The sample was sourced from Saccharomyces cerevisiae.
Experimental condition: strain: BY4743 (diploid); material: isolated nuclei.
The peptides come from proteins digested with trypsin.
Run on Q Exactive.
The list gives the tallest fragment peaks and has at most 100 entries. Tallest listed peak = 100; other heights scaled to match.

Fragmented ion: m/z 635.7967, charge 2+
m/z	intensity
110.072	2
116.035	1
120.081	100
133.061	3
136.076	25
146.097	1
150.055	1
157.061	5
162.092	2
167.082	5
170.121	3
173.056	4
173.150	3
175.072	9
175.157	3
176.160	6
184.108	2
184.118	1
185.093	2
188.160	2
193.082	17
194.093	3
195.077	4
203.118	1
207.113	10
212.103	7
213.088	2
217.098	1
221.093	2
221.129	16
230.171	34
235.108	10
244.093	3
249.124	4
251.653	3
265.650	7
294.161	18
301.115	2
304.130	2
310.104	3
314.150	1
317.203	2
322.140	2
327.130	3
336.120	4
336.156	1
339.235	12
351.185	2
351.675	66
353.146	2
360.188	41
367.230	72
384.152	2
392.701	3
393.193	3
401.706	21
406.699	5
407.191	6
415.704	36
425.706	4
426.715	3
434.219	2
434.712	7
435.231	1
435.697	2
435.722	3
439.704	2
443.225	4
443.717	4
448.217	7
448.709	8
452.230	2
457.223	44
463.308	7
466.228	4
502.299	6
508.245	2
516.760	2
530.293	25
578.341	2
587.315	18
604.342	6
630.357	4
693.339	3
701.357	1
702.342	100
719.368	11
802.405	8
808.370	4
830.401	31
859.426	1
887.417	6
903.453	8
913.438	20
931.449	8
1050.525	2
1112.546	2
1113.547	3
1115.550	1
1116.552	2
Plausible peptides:
1. (tmt)-HYGDQTFSS, 99%
PTMs: a TMT 6/10/11-plex tag on the N-terminus; Error: -3.2 ppm; Protein match: Plasma membrane ATPase 1 (PMA1, P05030); Protein positions: 240-248; Taxon: Saccharomyces cerevisiae; Neutral mass: 1269.579 Da; Residues the ladder does not order: none
Interpreted peaks: 193.082: y2, 367.230: b1, 530.293: b2, 587.315: b3, 702.342: b4, 351.675: b4^2, 830.401: b5, 415.704: b5^2, 931.449: b6, 466.228: b6^2, 175.072: y2-H2O, 322.140: y3-H2O, 406.699: b5-H2O^2, 407.191: b5-NH3^2, 913.438: b6-H2O, 457.223: b6-H2O^2, 339.235: a1, 502.299: a2, 802.405: a5, 903.453: a6, 173.056: int GD, 207.113: int FS-CO, 217.098: int FS-H2O, 221.093: int YG, 221.129: int TF-CO, 235.108: int FS, 244.093: int DQ, 249.124: int TF, 301.115: int GDQ, 336.120: int YGD, 336.156: int TFS, 110.072: imm. H, 120.081: imm. F, 136.076: imm. Y, 230.171: tag ion